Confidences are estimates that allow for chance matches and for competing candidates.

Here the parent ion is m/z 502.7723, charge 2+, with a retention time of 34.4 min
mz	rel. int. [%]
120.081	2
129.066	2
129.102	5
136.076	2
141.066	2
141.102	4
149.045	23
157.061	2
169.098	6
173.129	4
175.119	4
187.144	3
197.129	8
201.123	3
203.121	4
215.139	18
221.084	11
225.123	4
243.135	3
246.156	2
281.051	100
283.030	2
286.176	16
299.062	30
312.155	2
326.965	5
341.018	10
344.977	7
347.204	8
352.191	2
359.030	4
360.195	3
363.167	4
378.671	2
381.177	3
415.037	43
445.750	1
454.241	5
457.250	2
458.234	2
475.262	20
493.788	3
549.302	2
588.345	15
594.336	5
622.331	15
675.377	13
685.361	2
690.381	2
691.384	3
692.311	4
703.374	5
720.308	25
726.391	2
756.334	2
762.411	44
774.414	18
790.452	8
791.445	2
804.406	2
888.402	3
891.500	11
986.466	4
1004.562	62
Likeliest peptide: ELSSLQTAR
Assignment confidence: almost certain, 99%
Competing matches: n/a
Molecular formula: C41H73N13O16
Explained intensity: 22%
Protein: Myosin-14 (MYH14, Q7Z406)
Order taken from the database: E1-L2
Explained peaks:
175.119: y1
215.139: a2
225.123: b2-H2O
243.135: b2
246.156: y2
312.155: b3-H2O
347.204: y3
457.250: y4-H2O
458.234: y4-NH3
475.262: y4
588.345: y5
675.377: y6
762.411: y7

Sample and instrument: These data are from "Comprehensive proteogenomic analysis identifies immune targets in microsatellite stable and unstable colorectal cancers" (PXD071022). Material from Homo sapiens was analysed. Digestion enzyme: none used. Run on Orbitrap Ascend.